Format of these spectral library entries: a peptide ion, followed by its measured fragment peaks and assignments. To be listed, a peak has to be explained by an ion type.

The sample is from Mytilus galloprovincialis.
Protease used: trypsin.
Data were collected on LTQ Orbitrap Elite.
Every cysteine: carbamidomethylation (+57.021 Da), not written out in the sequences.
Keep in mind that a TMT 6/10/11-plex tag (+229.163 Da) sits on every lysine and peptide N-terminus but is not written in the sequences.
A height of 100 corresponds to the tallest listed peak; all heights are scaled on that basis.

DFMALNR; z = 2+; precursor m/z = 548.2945
  104.05/9% (imm M)
  112.09/12% (imm R-NH3)
  120.08/17% (imm F)
  158.09/14% (y1-NH3)
  175.12/50% (y1)
  230.17/98% (cleaved tag)
  272.14/19% (y2-NH3)
  289.16/9% (y2)
  345.20/34% (b1)
  350.15/10% (internal FMA)
  385.22/5% (y3-NH3)
  402.25/6% (y3)
  464.27/12% (a2)
  473.28/7% (y4)
  492.27/51% (b2)
  595.31/17% (a3)
  604.33/12% (y5)
  623.31/91% (b3)
  666.35/16% (a4)
  694.34/100% (b4)
  751.39/94% (y6)
  807.43/17% (b5)
Probability correct: 0.99

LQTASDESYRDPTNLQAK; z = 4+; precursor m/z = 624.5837
  101.07/9% (imm Q)
  102.05/7% (imm E)
  136.08/13% (imm Y)
  230.17/70% (cleaved tag)
  245.08/5% (internal DE)
  315.26/13% (a1)
  343.25/25% (b1)
  376.28/50% (y1)
  443.32/4% (a2)
  447.31/100% (y2)
  471.31/39% (b2)
  554.35/9% (b3-H2O)
  558.34/29% (y3-NH3)
  572.36/27% (b3)
  575.37/42% (y3)
  643.40/24% (b4)
  730.43/4% (b5)
  845.46/23% (b6)
  974.50/6% (b7)
  1061.52/7% (b8)
  1807.87/26% (b14)
Probability correct: 0.99

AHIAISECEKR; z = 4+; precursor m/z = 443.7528
  102.06/2% (imm E)
  110.07/31% (imm H)
  112.09/2% (imm R-NH3)
  133.04/2% (imm C(cam))
  157.13/13% (internal IA-CO)
  158.09/2% (y1-NH3)
  175.12/15% (y1)
  185.13/5% (internal IA)
  230.17/31% (cleaved tag)
  273.21/14% (a1)
  301.21/50% (b1)
  410.27/29% (a2)
  438.27/100% (b2)
  515.35/3% (y2-NH3)
  532.38/2% (y2)
  551.35/4% (b3)
  622.39/5% (b4)
  644.39/4% (y3-NH3)
  804.43/6% (y4-NH3)
  821.45/2% (y4)
  933.46/3% (y5-NH3)
  1020.50/7% (y6-NH3)
  1037.52/17% (y6)
  1150.61/6% (y7)
  1221.64/8% (y8)
Probability correct: 0.99

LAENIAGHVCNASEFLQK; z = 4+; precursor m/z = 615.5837
  102.05/11% (imm E)
  110.07/75% (imm H)
  120.08/100% (imm F)
  230.17/50% (cleaved tag)
  275.08/6% (internal CN)
  343.25/10% (b1)
  376.28/73% (y1)
  414.29/8% (b2)
  487.31/35% (y2-NH3)
  504.33/97% (y2)
  543.33/13% (b3)
  600.39/6% (y3-NH3)
  617.41/28% (y3)
  657.38/43% (b4)
  770.46/34% (b5)
  841.50/32% (b6)
  898.52/79% (b7)
  1007.57/9% (a8)
  1035.57/30% (b8)
Probability correct: 0.99

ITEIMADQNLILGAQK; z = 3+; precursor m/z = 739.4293
  101.07/10% (imm Q)
  104.05/10% (imm M)
  230.17/29% (cleaved tag)
  376.28/12% (y1)
  504.33/10% (y2)
  573.34/40% (b3)
  575.37/14% (y3)
  632.39/82% (y4)
  686.43/100% (b4)
  745.48/50% (y5)
  817.47/80% (b5)
  858.56/19% (y6)
  888.50/35% (b6)
  1003.53/73% (b7)
  1131.58/19% (b8)
  1245.63/27% (b9)
Probability correct: 0.99